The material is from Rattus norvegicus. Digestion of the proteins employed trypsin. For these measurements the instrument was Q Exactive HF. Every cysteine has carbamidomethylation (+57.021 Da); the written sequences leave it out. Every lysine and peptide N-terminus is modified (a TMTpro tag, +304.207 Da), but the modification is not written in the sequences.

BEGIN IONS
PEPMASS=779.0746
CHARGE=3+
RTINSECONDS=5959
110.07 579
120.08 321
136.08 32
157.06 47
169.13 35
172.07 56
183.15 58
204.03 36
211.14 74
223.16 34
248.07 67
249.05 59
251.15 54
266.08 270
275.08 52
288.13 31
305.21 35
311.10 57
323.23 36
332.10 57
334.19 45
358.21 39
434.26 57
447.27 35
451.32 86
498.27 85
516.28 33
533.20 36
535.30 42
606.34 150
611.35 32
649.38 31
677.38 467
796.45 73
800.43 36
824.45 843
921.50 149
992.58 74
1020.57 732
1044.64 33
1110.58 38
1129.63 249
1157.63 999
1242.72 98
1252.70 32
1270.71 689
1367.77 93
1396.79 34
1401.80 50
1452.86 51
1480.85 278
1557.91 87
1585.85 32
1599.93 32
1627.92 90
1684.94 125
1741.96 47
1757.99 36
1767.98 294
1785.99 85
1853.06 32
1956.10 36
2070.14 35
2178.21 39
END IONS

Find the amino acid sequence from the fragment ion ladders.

The precursor ion (m/z 779.0746, charge 3+) has a neutral mass of 2334.202 Da.

b fragments, read from the N-terminus, starting with one proton (1.007):
b1 434.26: +433.25 = E with the terminal +304.21
b2 535.30: +101.04 = T
b3 606.34: +71.04 = A
b4 677.38: +71.04 = A
b5 824.45: +147.07 = F
b6 921.50: +97.05 = P
b7 1020.57: +99.07 = V
b8 1157.63: +137.06 = H
b9 1270.71: +113.08 = L/I
b10 1367.77: +97.06 = P
b11 1480.85: +113.08 = L/I
b12 1627.92: +147.07 = F
b13 1684.94: +57.02 = G
b14 1785.99: +101.05 = T
b16 1956.10: +170.11 = possibly A + V, or G + L/I
b17 2070.14: +114.04 = N
Difference between MH+ less water and the last b ion: 247.06 = possibly C(+57.02) + S

Together the steps give ETAAFPVHLPLFGT{170.11}N{247.06}, with each open stretch written as its mass. Any L could be I.

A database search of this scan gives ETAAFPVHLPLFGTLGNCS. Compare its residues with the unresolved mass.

LG accounts for the 170.11 gap (calc. 170.106).
C(+57.02)S accounts for the 247.06 gap (calc. 247.063).
Whole peptide: calculated 2334.200 Da, measured 2334.202.

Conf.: 0.99
Fragment matches:
110.07 Imm-H
120.08 Imm-F
172.07 int(GN)
183.15 int(LP-CO)
211.14 int(LP)
223.16 int(HL-CO)
248.07 y2-H2O
251.15 int(HL)
266.08 y2
275.08 int(NC)
305.21 tag ion
332.10 int(GNC)
334.19 int(PVH)
358.21 int(PLF)
434.26 b1
447.27 int(PVHL)
516.28 int(PLFGT)
533.20 y5-NH3
535.30 b2
606.34 b3
649.38 a4
677.38 b4
796.45 a5
824.45 b5
921.50 b6
992.58 a7
1020.57 b7
1129.63 a8
1157.63 b8
1242.72 a9
1252.70 b9-H2O
1270.71 b9
1367.77 b10
1452.86 a11
1480.85 b11
1599.93 a12
1627.92 b12
1684.94 b13
1757.99 a14
1767.98 b14-H2O
1785.99 b14
1956.10 b16
2070.14 b17